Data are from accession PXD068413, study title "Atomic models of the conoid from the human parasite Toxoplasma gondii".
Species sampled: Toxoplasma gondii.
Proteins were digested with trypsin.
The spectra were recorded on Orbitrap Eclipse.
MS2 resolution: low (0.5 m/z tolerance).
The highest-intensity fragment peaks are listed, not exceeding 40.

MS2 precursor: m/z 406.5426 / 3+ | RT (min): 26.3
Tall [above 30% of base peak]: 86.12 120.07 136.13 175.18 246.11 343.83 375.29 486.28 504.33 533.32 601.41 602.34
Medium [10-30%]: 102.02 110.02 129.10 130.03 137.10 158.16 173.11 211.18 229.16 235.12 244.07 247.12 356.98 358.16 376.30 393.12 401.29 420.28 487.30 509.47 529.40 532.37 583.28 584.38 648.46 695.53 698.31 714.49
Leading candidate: SLREDLEEAR [very strong, 99%]
Modified residues: none | Chemical formula: C49H84N16O20 | Precursor mass error: +1.0 ppm | Explained intensity: 55% | Bonds covered: 7 of 9 | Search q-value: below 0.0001 | Protein match: Cyclic nucleotide-binding domain-containing protein (TGME49_219070, S8EN17) | Species: Toxoplasma gondii | Measured neutral mass: 1216.606 Da
Matched peaks:
mz,ion
86.12,L/I immonium
158.16,y1-17
173.11,a2
175.18,y1
229.16,y2-17
246.11,y2
375.29,y3
376.30,y3 iso1
486.28,b4
487.30,b4 iso1
504.33,y4
509.47,y8^2
601.41,b5
602.34,b5 iso1
714.49,b6